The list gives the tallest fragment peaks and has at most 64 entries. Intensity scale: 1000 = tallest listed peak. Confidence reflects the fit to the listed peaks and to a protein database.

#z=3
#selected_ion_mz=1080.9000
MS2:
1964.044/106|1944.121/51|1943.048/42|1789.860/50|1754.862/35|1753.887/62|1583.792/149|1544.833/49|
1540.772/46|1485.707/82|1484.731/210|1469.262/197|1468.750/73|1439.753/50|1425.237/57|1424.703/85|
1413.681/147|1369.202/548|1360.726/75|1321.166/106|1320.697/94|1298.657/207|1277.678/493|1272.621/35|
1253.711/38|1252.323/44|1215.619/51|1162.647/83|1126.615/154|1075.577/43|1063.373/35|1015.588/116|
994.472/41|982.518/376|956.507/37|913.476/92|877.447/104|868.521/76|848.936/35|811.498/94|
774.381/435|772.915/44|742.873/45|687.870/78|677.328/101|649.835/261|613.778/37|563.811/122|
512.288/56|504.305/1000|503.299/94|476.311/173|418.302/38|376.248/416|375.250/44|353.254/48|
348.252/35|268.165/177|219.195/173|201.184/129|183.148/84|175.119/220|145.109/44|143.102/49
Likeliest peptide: [+304.2054]-AQPPLGFFDPLGLVADGDQEK[+304.2054]FDR
Match confidence: high, 99%
Mods: an iTRAQ 8-plex tag on the N-terminus and an iTRAQ 8-plex tag on K21
Precursor mass error: -9.1 ppm
Backbone bonds with an ion: 16 of 23
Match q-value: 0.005
Precursor neutral mass: 3239.678 Da
Termini: one end was not made by the enzyme
Order not shown by the fragments: P4-L5, P10-L11, G17-D18, Q19-D23
Interpreted peaks:
m/z 175.119: y1
m/z 1126.615: y6
m/z 563.811: y6++
m/z 1298.657: y8
m/z 649.835: y8++
m/z 1413.681: y9
m/z 1484.731: y10
m/z 742.873: y10++
m/z 1583.792: y11
m/z 848.936: y12++
m/z 1753.887: y13
m/z 877.447: y13++
m/z 1964.044: y15
m/z 982.518: y15++
m/z 1215.619: y19++
m/z 1320.697: y21++
m/z 1369.202: y22++
m/z 376.248: b1
m/z 504.305: b2
m/z 811.498: b5
m/z 868.521: b6
m/z 1015.588: b7
m/z 1162.647: b8
m/z 1277.678: b9
m/z 1544.833: b12
m/z 1943.048: b16
m/z 1424.703: y23-NH3++
m/z 348.252: a1
m/z 476.311: a2
m/z 268.165: int PLG
m/z 512.288: int PPLGF
m/z 677.328: int PLGFFD

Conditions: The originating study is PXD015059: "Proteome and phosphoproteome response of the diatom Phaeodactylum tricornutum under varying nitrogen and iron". Derived from Phaeodactylum tricornutum. Experimental condition: material: cells. The enzyme used for digestion was trypsin. Acquisition was done on LTQ Orbitrap Velos.